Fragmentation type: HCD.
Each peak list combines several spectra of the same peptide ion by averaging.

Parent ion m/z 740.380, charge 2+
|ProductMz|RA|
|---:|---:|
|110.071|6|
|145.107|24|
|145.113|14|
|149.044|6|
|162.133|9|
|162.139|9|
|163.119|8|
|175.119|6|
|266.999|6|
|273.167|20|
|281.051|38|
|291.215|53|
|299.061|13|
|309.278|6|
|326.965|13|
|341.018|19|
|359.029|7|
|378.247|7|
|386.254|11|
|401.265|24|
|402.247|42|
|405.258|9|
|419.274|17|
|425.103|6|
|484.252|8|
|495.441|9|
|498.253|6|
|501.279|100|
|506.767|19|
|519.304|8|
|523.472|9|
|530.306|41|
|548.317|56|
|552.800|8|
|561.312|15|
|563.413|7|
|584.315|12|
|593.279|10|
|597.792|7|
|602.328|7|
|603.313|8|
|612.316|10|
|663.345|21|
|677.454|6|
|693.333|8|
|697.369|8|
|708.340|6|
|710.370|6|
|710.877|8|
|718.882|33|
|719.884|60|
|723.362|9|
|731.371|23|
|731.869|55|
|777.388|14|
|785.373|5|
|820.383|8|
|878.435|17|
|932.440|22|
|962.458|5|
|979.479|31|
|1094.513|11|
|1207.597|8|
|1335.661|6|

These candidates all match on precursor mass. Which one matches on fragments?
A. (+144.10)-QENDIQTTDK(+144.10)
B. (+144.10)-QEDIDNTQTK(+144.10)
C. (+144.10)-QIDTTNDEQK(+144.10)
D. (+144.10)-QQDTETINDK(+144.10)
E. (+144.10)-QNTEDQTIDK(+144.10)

Selected: C, (+144.10)-QIDTTNDEQK(+144.10).

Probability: 99%
Peak labels: 291.215: y1, 419.274: y2, 548.317: y3, 663.345: y4, 777.388: y5, 878.435: y6, 979.479: y7, 1094.513: y8, 1207.597: y9, 273.167: b1, 386.254: b2, 501.279: b3, 602.328: b4, 932.440: b7, 401.265: y2-18, 402.247: y2-17, 530.306: y3-18, 962.458: y7-17, 484.252: b3-17, 584.315: b4-18, 731.371: precursor-18^2+, 731.869: precursor-17^2+, 145.107: tag ion